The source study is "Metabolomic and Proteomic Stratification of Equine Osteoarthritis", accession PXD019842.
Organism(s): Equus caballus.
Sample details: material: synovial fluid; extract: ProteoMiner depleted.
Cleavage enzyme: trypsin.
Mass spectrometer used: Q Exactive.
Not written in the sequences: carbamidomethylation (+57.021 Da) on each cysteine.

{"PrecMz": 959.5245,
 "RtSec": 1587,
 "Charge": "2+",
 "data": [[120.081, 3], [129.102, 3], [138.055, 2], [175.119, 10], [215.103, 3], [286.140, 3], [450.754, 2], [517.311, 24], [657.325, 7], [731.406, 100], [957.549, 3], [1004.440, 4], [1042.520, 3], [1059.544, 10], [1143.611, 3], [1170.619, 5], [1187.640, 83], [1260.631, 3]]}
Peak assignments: no assignments
Peptide candidates: none found
Observed mass: 1917.034 Da